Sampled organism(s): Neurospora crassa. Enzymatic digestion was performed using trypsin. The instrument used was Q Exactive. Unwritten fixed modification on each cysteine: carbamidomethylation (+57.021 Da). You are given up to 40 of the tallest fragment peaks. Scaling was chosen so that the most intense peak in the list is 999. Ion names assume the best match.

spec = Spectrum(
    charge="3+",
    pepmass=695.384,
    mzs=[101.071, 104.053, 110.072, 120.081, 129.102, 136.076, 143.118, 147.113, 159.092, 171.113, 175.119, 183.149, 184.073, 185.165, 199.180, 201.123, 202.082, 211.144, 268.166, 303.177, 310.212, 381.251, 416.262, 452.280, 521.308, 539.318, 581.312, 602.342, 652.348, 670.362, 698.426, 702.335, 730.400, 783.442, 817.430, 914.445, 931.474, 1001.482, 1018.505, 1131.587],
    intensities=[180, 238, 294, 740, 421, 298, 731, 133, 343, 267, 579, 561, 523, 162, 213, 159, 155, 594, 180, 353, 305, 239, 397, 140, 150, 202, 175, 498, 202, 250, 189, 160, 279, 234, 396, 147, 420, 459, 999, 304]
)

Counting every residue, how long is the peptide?
Residue count: 19.

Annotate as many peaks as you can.
175.119 (y1 +R) | 303.177 (y2 +Q) | 416.262 (y3 +L) | 602.342 (y4 +W) | 730.400 (y5 +Q) | 817.430 (y6 +S) | 931.474 (y7 +N) | 1018.505 (y8 +S) | 1131.587 (y9 +I) | 171.113 (b2 +GL) | 268.166 (b3 +P) | 381.251 (b4 +L) | 914.445 (y7-NH3) | 1001.482 (y8-NH3) | 143.118 (a2) | 183.149 (int. LP-CO) | 184.073 (int. SN-H2O) | 201.123 (int. IS) | 202.082 (int. SN) | 211.144 (int. LP) | 310.212 (int. PLV) | 539.318 (int. PLVAAS) | 101.071 (imm Q) | 104.053 (imm M) | 159.092 (imm W)

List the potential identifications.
{"GLPLVAASMLISNSQWLQR": 0.99}